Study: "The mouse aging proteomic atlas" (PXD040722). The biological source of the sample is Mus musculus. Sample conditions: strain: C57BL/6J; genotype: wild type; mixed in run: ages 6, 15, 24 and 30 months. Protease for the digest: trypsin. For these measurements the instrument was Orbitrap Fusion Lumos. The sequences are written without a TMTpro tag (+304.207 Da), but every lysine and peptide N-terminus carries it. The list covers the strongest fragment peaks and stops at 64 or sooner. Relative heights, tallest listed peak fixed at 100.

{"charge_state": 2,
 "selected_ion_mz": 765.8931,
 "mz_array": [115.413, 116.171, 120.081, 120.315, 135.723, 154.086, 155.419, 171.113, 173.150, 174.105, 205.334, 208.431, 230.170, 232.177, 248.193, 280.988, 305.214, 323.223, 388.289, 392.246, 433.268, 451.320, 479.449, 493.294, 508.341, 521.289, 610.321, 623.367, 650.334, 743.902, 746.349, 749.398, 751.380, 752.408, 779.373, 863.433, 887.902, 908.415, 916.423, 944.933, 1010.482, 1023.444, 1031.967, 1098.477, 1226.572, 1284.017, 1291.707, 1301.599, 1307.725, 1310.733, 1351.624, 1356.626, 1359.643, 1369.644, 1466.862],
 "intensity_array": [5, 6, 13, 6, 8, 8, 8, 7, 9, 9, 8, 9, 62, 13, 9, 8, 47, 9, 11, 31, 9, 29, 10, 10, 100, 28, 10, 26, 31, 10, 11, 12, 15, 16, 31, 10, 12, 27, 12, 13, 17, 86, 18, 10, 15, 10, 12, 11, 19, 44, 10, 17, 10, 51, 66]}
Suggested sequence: SEEEEDGK 0.99
Elemental formula: C51[13C]14H105N11[15N]4O26; Precursor mass error: +0.7 ppm; Matched intensity: 43%; Backbone bonds with an ion: 7 of 7; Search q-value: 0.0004; Source protein: DNA topoisomerase 1 (Top1, Q04750); Residues the ladder does not order: none
Ion assignments: 305.214: tag ion, 392.246: b1, 451.320: y1, 493.294: a2, 508.341: y2, 521.289: b2, 623.367: y3, 650.334: b3, 751.380: a4, 752.408: y4, 779.373: b4, 908.415: b5, 1023.444: b6